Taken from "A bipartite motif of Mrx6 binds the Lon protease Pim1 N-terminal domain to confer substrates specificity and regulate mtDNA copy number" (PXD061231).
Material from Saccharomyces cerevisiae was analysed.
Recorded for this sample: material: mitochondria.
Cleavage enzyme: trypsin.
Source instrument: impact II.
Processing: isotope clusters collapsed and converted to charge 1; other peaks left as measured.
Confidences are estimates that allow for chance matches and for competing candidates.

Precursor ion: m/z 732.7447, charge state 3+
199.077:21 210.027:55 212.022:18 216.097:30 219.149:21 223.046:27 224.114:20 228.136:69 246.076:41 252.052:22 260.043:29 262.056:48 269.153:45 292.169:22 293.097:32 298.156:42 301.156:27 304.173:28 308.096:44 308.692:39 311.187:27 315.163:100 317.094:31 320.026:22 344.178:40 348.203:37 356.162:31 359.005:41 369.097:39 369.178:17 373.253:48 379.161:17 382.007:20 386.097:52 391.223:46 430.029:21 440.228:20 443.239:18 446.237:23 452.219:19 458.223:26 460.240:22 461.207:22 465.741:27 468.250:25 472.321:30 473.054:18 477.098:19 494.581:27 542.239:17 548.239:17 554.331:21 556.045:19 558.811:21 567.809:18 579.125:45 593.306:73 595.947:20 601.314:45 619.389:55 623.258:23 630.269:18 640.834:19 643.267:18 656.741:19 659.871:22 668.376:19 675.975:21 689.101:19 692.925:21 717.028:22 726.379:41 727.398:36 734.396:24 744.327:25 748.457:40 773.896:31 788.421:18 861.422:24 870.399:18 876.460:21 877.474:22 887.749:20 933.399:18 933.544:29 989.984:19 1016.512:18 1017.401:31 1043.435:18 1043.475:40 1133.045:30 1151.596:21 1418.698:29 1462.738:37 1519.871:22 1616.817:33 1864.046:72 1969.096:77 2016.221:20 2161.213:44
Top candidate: NLSISYKFPTLANQFVVVR
Match probability: 90%
Competing matches: nothing close
PTMs: none | Elemental formula: C103H162N26O27 | Calculated monoisotopic mass: 2195.2103 Da | Intensity explained: 18% | Bonds covered: 7 of 18 | Organism: Saccharomyces cerevisiae | Precursor neutral mass: 2195.212 Da | Stretches of unproven order: N1-L2, I4-T10, L11-A12, N13-Q14, V17-R19
Peak identities: b2 (228.136), b3 (315.163), y3 (373.253), b8-H2O^2 (468.250), y4 (472.321), y5 (619.389), b12^2 (668.376), b7-H2O (788.421), y15-NH3^2 (876.460), b10 (1151.596), y16-H2O (1864.046), y17 (1969.096)